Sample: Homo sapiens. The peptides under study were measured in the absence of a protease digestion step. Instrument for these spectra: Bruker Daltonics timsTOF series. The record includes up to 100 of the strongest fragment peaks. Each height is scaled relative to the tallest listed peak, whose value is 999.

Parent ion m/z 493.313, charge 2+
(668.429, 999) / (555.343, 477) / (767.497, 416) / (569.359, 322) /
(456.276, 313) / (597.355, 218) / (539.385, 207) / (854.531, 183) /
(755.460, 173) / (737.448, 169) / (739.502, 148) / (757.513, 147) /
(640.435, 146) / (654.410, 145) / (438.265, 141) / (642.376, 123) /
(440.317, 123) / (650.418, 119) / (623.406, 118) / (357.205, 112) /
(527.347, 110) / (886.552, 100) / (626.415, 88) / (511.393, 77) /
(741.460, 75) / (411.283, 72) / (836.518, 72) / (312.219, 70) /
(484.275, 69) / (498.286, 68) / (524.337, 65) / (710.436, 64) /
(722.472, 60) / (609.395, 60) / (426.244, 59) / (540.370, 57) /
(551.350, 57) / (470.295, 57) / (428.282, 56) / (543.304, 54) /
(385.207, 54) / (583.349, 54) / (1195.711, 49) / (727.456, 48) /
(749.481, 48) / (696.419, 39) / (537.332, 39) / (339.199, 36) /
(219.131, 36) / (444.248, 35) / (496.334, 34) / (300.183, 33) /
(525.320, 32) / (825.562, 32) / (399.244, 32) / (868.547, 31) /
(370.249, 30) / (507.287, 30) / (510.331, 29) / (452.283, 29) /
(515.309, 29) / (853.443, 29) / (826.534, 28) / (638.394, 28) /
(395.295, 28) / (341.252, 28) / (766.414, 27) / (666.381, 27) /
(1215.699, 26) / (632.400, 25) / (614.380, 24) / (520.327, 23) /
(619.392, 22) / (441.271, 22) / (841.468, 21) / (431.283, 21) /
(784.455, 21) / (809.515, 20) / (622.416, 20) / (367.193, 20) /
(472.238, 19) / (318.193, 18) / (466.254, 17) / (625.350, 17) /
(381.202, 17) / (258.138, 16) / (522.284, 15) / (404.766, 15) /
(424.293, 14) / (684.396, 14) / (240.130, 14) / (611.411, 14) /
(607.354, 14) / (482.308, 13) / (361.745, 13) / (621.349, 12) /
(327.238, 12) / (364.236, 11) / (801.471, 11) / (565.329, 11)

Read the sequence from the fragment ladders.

A precursor at m/z 493.313 with charge 2+ means a neutral mass of 984.611 Da.

y ladder as read from the C-terminus, with water plus a proton (19.018) as the base:
y2 219.131: +200.113 = a gap that could be L/I + S, or T + V
y3 318.193: +99.062 = V
y4 431.283: +113.090 = L/I
y(n) 757.513: +326.230 = a stretch that the mass alone does not identify
y(n) 886.552: +129.039 = E
Step from the final y ion to the whole peptide (MH+): 99.07 = V

The b ions, taken from the N-terminus, build up from a proton (1.007):
b(n) 357.205: +356.198 = a stretch that the mass alone does not identify
b(n) 456.276: +99.071 = V
b(n) 555.343: +99.067 = V
b(n) 668.429: +113.086 = L/I
b(n) 767.497: +99.068 = V
b(n) 854.531: +87.034 = S
Whole peptide (MH+, less water) minus the last b ion: 113.08 = L/I

Across the two ladders, b 357.205 to the complement of y 757.513: 128.09 = K

The peptide comes out as VEKVVLVSL, calculated mass 984.622 Da. The masses do not tell L from I, so that choice is not read from the ladders.

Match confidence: 99%
Peak annotations: {"y2": 219.131, "int EK-H2O": 240.130, "int EK": 258.138, "y3-H2O": 300.183, "y3": 318.193, "int KVV": 327.238, "b3-H2O": 339.199, "b3": 357.205, "y7-H2O++": 370.249, "a4": 428.282, "y4": 431.283, "b4-H2O": 438.265, "int KVVL": 440.317, "b4": 456.276, "a5": 527.347, "b5-H2O": 537.332, "b5": 555.343, "y6-H2O": 611.411, "a6": 640.435, "b6-H2O": 650.418, "b6": 668.429, "y7-H2O": 739.502, "b7-H2O": 749.481, "y7": 757.513, "b7": 767.497, "a8": 826.534, "b8-H2O": 836.518, "b8": 854.531, "y8-H2O": 868.547, "y8": 886.552}